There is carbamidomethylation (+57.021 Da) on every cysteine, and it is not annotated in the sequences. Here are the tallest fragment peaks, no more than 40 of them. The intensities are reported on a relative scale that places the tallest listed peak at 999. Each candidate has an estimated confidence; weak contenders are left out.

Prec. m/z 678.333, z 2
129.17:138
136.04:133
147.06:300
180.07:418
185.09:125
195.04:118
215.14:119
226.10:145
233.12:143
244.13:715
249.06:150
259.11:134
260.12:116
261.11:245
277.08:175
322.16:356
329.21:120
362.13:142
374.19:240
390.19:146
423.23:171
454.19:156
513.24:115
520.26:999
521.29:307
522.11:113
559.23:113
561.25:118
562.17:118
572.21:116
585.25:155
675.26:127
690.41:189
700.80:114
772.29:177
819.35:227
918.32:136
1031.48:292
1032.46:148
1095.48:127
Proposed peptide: IM(ox)EM(ox)EGLPYLK (very high, 99%)
PTMs: oxidation on M2 and oxidation on M4 | Calculated mass: 1354.6513 Da | Intensity explained: 40% | Backbone bonds with an ion: 7 of 10 | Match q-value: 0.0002 | Species: Trichodesmium erythraeum | Measured neutral mass: 1354.651 Da | Residues the ladder does not order: I1-M2, G6-L7, Y9-L10
Matched peaks: 129.17 (y1-H2O+), 136.04 (imm(Y)), 147.06 (y1+), 233.12 (a2+), 261.11 (b2+), 362.13 (a3+), 390.19 (b3+), 423.23 (y3+), 520.26 (y4+), 521.29 (y4+ iso1), 690.41 (y6+), 819.35 (y7+), 1095.48 (y9+)

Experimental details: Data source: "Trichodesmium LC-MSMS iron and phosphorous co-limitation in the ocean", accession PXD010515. The sample was sourced from Trichodesmium erythraeum IMS101. Experimental condition: strain: IMS101. Proteins were subjected to digestion with trypsin. The mass spectrometer used for acquisition was Orbitrap Fusion. The fragment scans are low resolution (about ±0.5 m/z).